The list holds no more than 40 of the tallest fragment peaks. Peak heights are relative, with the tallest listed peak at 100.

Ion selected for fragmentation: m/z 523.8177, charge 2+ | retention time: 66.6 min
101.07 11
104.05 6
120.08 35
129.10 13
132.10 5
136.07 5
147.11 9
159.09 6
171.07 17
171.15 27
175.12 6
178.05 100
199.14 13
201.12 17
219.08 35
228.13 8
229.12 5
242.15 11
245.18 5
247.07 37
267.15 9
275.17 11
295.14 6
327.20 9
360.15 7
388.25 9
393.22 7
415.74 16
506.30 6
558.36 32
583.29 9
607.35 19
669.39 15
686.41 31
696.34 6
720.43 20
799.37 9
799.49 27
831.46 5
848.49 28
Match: VVQLTLAFR (99%)
PTMs: none | Chemical formula: C49H83N13O12 | Monoisotopic mass: 1045.6284 Da | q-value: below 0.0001 | Source protein: Mucin-1 (MUC1, P15941) | Position in protein: 1100-1108 | Organism: Homo sapiens
Peak labels: immonium Q (101.07), immonium F (120.08), a2 (171.15), y1 (175.12), b2 (199.14), b3 (327.20), y3 (393.22), y7-H2O^2+ (415.74), y4 (506.30), y5 (607.35), y6 (720.43), y7-NH3 (831.46), y7 (848.49)

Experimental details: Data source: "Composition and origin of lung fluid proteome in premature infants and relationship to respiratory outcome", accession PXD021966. Organism of origin: Homo sapiens. Recorded for this sample: material: tracheal aspirate; clinical group: intubated premature infant with lung injury. Proteolysis: trypsin. Mass spectrometer Q Exactive, fragmentation HCD.